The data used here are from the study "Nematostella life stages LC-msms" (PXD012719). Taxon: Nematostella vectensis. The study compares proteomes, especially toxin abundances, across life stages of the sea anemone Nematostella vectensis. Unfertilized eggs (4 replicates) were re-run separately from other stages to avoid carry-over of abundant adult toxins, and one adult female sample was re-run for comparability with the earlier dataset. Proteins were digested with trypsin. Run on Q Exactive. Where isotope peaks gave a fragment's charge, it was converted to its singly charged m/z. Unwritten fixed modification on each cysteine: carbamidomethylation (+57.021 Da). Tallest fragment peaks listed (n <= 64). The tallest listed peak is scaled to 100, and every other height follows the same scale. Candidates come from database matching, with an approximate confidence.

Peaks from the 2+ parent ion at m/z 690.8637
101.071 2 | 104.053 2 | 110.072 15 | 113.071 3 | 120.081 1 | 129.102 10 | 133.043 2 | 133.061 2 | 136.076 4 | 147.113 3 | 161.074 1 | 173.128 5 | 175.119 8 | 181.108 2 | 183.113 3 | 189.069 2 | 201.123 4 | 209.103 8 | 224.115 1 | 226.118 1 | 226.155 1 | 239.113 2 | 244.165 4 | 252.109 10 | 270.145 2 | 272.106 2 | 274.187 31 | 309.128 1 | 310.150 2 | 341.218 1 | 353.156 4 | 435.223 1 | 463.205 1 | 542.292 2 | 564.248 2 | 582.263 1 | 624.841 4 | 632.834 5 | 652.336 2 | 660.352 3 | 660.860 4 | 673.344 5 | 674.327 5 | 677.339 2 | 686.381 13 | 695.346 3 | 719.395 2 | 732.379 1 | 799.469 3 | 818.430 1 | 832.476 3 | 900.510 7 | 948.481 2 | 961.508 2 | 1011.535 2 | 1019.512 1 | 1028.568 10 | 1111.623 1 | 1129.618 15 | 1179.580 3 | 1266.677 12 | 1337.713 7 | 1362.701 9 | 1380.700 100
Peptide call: (carb)-AHTQTLPLSDVR (85%)
Theoretical neutral mass: 1379.7157 Da
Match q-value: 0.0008
Species: Nematostella vectensis
Neutral mass: 1379.713 Da
Fragment ions: 101.071 = imm Q, 110.072 = imm H, 175.119 = y1, 224.115 = a2, 252.109 = b2, 274.187 = y2, 353.156 = b3, 463.205 = b4-H2O, 564.248 = b5-H2O, 582.263 = b5, 624.841 = y11-H2O++, 677.339 = b6-H2O, 686.381 = y6, 695.346 = b6, 799.469 = y7, 900.510 = y8, 1011.535 = y9-NH3, 1028.568 = y9, 1129.618 = y10, 1266.677 = y11